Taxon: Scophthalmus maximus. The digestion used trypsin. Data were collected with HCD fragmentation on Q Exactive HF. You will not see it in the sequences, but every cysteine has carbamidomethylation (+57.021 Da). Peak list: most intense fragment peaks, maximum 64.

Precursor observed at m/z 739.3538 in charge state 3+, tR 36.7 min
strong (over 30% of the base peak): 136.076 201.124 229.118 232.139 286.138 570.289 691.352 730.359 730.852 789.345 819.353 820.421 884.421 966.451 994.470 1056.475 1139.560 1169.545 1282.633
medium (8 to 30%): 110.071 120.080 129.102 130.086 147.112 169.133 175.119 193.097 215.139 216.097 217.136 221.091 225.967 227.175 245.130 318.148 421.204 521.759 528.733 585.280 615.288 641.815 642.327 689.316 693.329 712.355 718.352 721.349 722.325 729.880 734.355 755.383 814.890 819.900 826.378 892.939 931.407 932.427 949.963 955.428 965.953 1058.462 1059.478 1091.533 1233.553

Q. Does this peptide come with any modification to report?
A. The answer is yes: deamidation on N18.

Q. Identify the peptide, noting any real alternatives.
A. {"VEGYEEQVLITEHGDLGN(deam)GR": 0.95}

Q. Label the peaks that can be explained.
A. a2 at 201.124, y18++ at 994.470, b2 at 229.118, y10 at 1056.475, Imm-Y at 136.076, y16++ at 884.421, y11 at 1169.545, y2 at 232.139, b3 at 286.138, y17++ iso1 at 966.451, y13++ at 691.352, y12 at 1282.633, y15++ at 819.900, y1 at 175.119, y8 at 826.378, Imm-H at 110.071, y11++ at 585.280, y12++ at 641.815, internal LI at 227.175, y10++ at 528.733, internal IT at 215.139, internal GY at 221.091, y7 at 689.316, y9 at 955.428, y14++ at 755.383, y17++ at 965.953, internal GY-CO at 193.097

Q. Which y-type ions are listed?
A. y1, y2, y7, y8, y9, y10, y11, y12, y13, y14, y15, y16, y17 and y18.

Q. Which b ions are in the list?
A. b2 and b3.

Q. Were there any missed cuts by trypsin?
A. Zero.